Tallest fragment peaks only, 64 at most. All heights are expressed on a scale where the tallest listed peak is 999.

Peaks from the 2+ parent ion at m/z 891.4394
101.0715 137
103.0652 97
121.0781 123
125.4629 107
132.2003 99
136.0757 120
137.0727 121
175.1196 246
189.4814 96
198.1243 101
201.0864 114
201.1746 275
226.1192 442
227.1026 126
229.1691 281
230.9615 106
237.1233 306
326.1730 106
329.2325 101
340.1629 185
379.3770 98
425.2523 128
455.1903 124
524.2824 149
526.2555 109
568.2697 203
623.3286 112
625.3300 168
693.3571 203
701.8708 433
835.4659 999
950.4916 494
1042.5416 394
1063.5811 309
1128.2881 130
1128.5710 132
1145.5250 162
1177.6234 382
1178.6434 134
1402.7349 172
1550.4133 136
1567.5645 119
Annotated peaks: 175.12: y1; 524.28: y4; 625.33: y5; 835.47: y7; 950.49: y8; 1063.58: y9; 1177.62: y10; 1402.73: y12; 701.87: y12(2+); 693.36: y12-NH3(2+); 237.12: a2; 198.12: internal PQ-CO; 226.12: internal PQ; 326.17: internal IDP; 340.16: internal PQN; 455.19: internal DPQN; 568.27: internal PQNID; 101.07: immonium Q; 136.08: immonium Y
Possible sequences:
  TYDPQNIDPLTTFTR - 99%
Theoretical neutral mass: 1780.8632 Da; Intensity explained: 62%; Bonds covered: 8 of 14; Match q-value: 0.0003; From protein: LHC-related protein (LOC112284214, A9S263); Position in protein: 192-206; Neutral mass: 1780.864 Da

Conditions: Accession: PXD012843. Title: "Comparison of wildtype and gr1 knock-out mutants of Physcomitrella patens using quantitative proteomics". Sample: Physcomitrium patens. Recorded for this sample: material: protonema; treatment: high light; time: 1 h; mixed genotypes: wild type background (plastid roGFP2 sensor line) and gr1 knockout. For digestion, trypsin was used. Run on Q Exactive, fragmented with HCD.